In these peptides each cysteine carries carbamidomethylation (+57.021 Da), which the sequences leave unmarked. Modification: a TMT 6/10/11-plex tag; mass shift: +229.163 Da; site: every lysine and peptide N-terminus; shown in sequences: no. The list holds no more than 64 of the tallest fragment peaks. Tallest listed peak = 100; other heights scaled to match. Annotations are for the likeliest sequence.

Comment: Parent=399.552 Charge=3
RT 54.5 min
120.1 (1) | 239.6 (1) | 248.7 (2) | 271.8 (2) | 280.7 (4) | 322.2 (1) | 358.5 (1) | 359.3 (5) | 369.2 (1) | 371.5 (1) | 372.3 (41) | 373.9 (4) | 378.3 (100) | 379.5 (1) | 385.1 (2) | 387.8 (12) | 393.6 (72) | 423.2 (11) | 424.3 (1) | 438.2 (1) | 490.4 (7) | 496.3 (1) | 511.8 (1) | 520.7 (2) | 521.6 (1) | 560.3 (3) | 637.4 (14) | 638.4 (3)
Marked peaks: y3 +TM[Oxidation]R 423.2, y4 +H 560.3, y4^2 280.7, b2 +LF 490.4, b3 +F 637.4, b4^2 +H 387.8, y4-H2O^2 271.8, precursor-H2O^3 393.6, y3 M+1 424.3, b3 M+1 638.4
Peptide call: LFFHTM[Oxidation]R (firm)
Share of listed intensity explained: 43%
Bond coverage: 3 of 6
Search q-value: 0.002
Precursor neutral mass: 1195.634 Da
Peptide ends: one end was not made by the enzyme
Residues the ladder does not order: L1-F2, T5-R7

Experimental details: Source species: Homo sapiens. Sample conditions: fraction: 5. Protease used: trypsin. Note that the data were acquired on Orbitrap Fusion Lumos with CID fragmentation. The fragment scans are low resolution (about ±0.5 m/z).